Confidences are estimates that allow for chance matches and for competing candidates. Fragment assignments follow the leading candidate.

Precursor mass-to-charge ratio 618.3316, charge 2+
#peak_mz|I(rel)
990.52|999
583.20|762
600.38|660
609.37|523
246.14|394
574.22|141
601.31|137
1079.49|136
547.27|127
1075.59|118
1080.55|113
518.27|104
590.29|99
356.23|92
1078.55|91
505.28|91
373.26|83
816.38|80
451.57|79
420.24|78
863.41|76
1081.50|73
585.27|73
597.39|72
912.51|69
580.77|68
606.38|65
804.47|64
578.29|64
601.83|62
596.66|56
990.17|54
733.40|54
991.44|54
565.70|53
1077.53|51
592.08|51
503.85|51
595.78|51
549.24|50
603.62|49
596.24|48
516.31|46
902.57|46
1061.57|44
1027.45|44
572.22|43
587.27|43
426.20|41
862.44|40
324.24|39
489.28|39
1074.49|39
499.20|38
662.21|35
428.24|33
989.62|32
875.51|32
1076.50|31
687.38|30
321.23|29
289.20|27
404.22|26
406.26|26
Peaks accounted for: 246.14 y2 | 574.22 y6 | 687.38 y7 | 816.38 y8 | 420.24 b1 | 549.24 b2 | 733.40 b4 | 804.47 b5 | 875.51 b6 | 990.52 b7 | 1061.57 b8 | 609.37 parent-H2O^2 | 991.44 b7 M+1
Rank 1: (tmtpro)-DELAAADAR
Certainty: 99%
Alternatives: nothing close
Precursor mass error: +0.7 ppm; Intensity explained: 36%; Bonds covered: 8 of 8; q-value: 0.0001; Species: Streptomyces formicae; Measured neutral mass: 1234.649 Da

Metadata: Sample organism: Streptomyces formicae. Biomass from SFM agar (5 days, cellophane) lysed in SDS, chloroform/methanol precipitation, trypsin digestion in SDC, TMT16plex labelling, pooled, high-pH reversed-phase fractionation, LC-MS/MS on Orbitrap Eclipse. Sample conditions: material: whole-cell biomass; medium: SFM agar; time: 5 days growth. Digestion enzyme: trypsin. Note that the data were acquired on Orbitrap Eclipse with CID fragmentation. Fragment tolerance: 0.5 m/z.